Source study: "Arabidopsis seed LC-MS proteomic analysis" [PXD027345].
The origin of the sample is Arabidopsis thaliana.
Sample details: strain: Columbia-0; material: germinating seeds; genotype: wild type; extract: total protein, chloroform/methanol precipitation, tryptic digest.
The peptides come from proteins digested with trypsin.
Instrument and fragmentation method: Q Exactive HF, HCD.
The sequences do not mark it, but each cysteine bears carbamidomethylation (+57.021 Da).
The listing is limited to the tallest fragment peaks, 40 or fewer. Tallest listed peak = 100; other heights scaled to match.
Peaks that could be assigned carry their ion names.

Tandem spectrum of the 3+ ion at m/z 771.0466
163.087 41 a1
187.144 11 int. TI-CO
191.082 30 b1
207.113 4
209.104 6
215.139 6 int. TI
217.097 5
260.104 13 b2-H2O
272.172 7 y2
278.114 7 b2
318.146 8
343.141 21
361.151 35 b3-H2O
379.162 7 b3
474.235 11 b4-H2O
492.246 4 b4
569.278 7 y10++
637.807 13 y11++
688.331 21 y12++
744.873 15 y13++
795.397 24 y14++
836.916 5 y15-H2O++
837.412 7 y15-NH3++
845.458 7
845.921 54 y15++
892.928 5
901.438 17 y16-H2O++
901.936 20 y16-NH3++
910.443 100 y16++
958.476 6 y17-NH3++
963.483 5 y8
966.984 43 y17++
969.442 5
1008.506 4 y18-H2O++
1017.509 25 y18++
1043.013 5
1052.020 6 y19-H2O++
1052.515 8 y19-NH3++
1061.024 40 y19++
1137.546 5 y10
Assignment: [Carbamyl]-FSTIETTLTHSSPMSYGRPR (probable)
Share of listed intensity explained: 90% | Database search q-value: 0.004 | Protein: 12S seed storage protein CRB (CRB, P15456) | Protein positions: 435-454 | Organism: Arabidopsis thaliana | Observed mass: 2310.118 Da